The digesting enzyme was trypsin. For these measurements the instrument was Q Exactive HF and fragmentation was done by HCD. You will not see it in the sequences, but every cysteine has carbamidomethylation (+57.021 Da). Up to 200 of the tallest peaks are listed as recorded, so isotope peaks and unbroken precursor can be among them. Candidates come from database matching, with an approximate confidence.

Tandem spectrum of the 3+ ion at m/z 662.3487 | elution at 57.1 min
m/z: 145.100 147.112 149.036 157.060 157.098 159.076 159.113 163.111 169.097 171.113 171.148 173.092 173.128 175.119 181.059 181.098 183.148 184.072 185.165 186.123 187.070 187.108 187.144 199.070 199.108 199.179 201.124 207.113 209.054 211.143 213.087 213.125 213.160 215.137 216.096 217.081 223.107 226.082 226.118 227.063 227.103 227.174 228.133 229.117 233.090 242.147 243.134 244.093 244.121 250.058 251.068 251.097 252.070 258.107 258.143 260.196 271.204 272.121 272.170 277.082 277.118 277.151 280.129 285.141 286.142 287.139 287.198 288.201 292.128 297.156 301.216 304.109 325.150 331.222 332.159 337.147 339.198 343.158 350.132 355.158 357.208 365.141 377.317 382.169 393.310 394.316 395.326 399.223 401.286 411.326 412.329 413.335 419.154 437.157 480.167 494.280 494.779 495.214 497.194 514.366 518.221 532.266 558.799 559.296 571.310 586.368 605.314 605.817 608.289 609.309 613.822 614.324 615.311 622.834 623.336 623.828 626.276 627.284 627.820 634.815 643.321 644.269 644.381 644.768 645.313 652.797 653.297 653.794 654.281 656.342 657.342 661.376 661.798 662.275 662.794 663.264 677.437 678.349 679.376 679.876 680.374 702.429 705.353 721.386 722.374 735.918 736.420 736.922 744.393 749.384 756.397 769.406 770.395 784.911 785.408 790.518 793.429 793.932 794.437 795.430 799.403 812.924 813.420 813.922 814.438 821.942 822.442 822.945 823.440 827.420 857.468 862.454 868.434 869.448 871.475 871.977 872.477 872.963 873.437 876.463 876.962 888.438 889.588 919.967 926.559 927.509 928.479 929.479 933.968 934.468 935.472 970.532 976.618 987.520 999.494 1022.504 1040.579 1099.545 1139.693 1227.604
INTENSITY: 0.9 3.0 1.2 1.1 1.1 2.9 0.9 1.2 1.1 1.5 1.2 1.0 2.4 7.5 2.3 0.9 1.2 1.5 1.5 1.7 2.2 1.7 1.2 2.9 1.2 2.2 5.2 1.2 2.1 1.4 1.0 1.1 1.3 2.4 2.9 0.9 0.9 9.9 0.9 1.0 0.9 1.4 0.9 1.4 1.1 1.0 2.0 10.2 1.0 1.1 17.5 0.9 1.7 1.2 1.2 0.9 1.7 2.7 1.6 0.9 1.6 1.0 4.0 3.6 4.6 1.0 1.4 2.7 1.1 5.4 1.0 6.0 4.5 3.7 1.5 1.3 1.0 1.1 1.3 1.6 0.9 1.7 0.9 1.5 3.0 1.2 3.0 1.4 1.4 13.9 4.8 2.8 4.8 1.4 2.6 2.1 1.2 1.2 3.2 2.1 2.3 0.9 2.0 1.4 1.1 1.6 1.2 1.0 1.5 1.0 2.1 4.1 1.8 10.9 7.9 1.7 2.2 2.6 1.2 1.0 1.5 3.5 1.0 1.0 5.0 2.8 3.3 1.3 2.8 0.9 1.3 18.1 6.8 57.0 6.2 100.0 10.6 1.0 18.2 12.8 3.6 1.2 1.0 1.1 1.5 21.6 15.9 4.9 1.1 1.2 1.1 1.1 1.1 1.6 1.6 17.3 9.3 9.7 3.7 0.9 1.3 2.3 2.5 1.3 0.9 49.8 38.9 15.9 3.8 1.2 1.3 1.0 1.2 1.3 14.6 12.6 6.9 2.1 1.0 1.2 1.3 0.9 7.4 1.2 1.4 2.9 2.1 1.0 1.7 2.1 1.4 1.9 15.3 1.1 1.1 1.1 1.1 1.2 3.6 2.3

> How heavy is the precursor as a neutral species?
Result 1984.024 Da; calc: (m/z − 1.00728) × 3.

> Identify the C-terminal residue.
Arginine, R.

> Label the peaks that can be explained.
157.098 is int(VG), 175.119 is y(1), 187.144 is int(TL-CO), 199.179 is int(LI-CO), 201.124 is int(DL-CO), 215.137 is int(TL), 216.096 is a(2), 226.082 is b(2)-H2O, 227.063 is b(2)-NH3, 227.174 is int(LI), 229.117 is int(DL), 243.134 is int(LE), 244.093 is b(2), 258.107 is int(QE), 286.142 is int(GDL), 325.150 is b(3)-H2O, 331.222 is y(2), 343.158 is b(3), 382.169 is b(4)-H2O, 399.223 is int(GDLI), 494.280 is y(8)²⁺, 494.779 is y(8)²⁺ 13C, 497.194 is b(5)-H2O, 558.799 is y(9)²⁺, 559.296 is y(9)²⁺ 13C, 614.324 is y(10)-NH3²⁺, 622.834 is y(10)²⁺, 623.336 is y(10)²⁺ 13C, 644.381 is y(5), 656.342 is precursor-H2O³⁺, 679.376 is y(11)²⁺, 679.876 is y(11)²⁺ 13C, 680.374 is y(11)²⁺ 13C2, 735.918 is y(12)²⁺, 736.420 is y(12)²⁺ 13C, 736.922 is y(12)²⁺ 13C2, 756.397 is y(6)-NH3, 784.911 is y(13)-NH3²⁺, 785.408 is y(13)-NH3²⁺ 13C, 793.429 is y(13)²⁺, 793.932 is y(13)²⁺ 13C, 794.437 is y(13)²⁺ 13C2, 821.942 is y(14)²⁺, 822.442 is y(14)²⁺ 13C, 822.945 is y(14)²⁺ 13C2, 823.440 is y(14)²⁺ 13C3, 871.475 is y(15)²⁺, 871.977 is y(15)²⁺ 13C, 872.477 is y(15)²⁺ 13C2, 970.532 is y(8)-NH3

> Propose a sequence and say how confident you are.
1. ENVGDLIQETLEALERR (prob. 0.99)

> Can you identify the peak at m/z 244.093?
Ion b(2) is the peak at m/z 244.093: the first 2 residues (EN), charge 1+.

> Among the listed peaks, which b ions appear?
b2 and b3.

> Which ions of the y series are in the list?
y1, y2, y5, y8, y9, y10, y11, y12, y13, y14 and y15.